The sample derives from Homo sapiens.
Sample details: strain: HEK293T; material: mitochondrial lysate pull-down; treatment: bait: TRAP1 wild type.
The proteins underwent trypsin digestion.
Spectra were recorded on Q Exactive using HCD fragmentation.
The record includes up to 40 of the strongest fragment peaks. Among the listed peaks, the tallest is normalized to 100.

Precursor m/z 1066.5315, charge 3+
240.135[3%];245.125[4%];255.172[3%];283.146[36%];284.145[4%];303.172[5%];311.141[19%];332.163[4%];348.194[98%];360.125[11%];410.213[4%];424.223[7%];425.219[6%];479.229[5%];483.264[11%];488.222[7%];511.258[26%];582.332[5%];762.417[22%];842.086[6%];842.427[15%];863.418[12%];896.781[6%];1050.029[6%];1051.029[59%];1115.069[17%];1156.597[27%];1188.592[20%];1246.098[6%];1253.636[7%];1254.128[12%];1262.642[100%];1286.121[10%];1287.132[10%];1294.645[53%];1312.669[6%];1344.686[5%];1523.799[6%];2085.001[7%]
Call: SIFYVPDM[Oxidation]KPSMFDVSRELGSSVALYSR, highly likely
Elemental formula: C143H221N35O44S2; Share of listed intensity explained: 82%; Bonds covered: 9 of 27; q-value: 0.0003; Protein: Heat shock protein 75 kDa, mitochondrial (TRAP1, Q12931); Species: Homo sapiens
Fragment matches: [(1262.642, "y23-CH4SO++"), (348.194, "b3"), (1051.029, "y19++"), (1294.645, "y23++"), (283.146, "int FY-CO"), (1156.597, "y21-CH4SO++"), (511.258, "b4"), (762.417, "y14++"), (1188.592, "y21++"), (311.141, "int FY"), (1115.069, "y20++"), (483.264, "a4"), (360.125, "int PDM[Oxidation]"), (1286.121, "b23-H2O++"), (488.222, "int PDM[Oxidation]K"), (424.223, "int IFY"), (1523.799, "y14"), (1246.098, "y22++"), (425.219, "y3"), (245.125, "y2-NH3")]